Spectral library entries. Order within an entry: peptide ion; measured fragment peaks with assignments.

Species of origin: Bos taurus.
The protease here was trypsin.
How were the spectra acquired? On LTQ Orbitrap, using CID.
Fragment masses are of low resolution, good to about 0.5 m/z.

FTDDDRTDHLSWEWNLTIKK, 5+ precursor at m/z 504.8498
(176.2,9)
(187.0,8)
(221.2,8) = a2+
(249.0,16) = b2+
(275.2,7) = y2+
(301.5,10)
(332.4,7)
(388.6,14)
(402.6,9)
(428.0,9)
(433.4,21)
(446.5,7)
(447.4,9)
(460.9,11)
(464.1,7)
(469.2,23)
(479.1,12) = b4+
(511.4,8)
(519.3,13) = y12+++
(525.4,8)
(531.1,11)
(534.2,11)
(537.7,8)
(540.2,23)
(543.3,7)
(552.4,17) = b9++
(553.2,10)
(557.6,12) = y13+++
(559.7,14)
(564.7,24)
(568.1,8)
(569.1,28)
(583.5,12)
(584.4,8)
(586.0,10)
(590.2,21)
(592.2,14)
(593.3,8)
(594.4,100) = b5+
(597.0,8)
(602.4,20) = y5+
(609.1,20) = b10++
(615.7,8)
(619.7,7)
(627.0,31)
(642.9,7)
(651.6,15)
(653.1,43) = y10++
(653.9,9)
(657.0,9)
(671.2,10)
(677.9,7)
(685.8,7)
(708.7,21)
(709.7,14)
(720.5,18)
(721.6,8)
(722.5,7)
(736.6,28)
(779.0,9)
(810.0,13) = b13++
(810.7,7)
(836.2,14)
(876.0,7)
ID confidence: very high

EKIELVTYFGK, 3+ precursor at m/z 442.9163
(129.8,3)
(175.9,3)
(237.3,4)
(251.2,3)
(282.2,6)
(308.3,29) = y5++
(320.5,3)
(324.5,5)
(329.6,4)
(333.8,23)
(341.0,5)
(342.9,6)
(347.8,21) = b6-H2O++
(348.7,4)
(349.6,3)
(351.3,29) = y3+
(353.0,4)
(357.0,4)
(357.8,7) = y6++
(358.4,7)
(384.7,5)
(389.2,6)
(394.3,6)
(397.3,5)
(398.3,29) = b7-H2O++
(405.3,5)
(407.0,11)
(413.8,3)
(414.6,4)
(448.5,7)
(464.5,4)
(465.5,4)
(470.9,3)
(475.1,3)
(478.0,6)
(482.5,5)
(489.0,6)
(507.5,3)
(510.2,4)
(513.4,3)
(514.4,25) = y4+
(524.4,9)
(525.0,5)
(525.9,3)
(545.5,4)
(550.3,9)
(556.0,3)
(565.7,3)
(590.3,4)
(595.4,41) = b5-H2O+
(596.6,6) = b5-H2O+ iso1
(598.9,9)
(599.9,9)
(613.5,5) = b5+
(615.4,100) = y5+
(616.7,5)
(625.3,3)
(694.5,22) = b6-H2O+
(696.5,11) = y6-H2O+
(699.3,3)
(712.4,8) = b6+
(713.8,7)
(714.6,8)
(778.5,3)
ID confidence: very high